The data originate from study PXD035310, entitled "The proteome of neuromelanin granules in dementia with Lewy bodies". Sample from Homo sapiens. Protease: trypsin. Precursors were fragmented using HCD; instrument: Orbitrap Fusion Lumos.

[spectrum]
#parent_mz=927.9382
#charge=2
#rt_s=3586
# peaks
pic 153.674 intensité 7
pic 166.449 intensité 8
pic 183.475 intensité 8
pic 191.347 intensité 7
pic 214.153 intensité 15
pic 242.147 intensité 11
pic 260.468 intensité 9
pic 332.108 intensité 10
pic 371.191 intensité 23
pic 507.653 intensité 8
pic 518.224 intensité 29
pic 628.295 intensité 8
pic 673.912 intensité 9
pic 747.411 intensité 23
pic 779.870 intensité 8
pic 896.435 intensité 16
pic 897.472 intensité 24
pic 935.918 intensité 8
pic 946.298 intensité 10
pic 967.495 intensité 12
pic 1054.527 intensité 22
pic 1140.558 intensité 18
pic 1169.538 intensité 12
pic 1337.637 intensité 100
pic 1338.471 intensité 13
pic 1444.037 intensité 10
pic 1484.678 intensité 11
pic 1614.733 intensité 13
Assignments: y7 = 747.411; y9 +GY = 967.495; y10 +S = 1054.527; y13 +PAD = 1337.637; y14 +M(ox) = 1484.678; b2 +(cam)-LA = 242.147; b3 +E = 371.191; b4 +M(ox) = 518.224; a2 = 214.153
Candidate sequences:
* (cam)-LAEM(ox)PADSGYPAYLGAR (confidence 40%)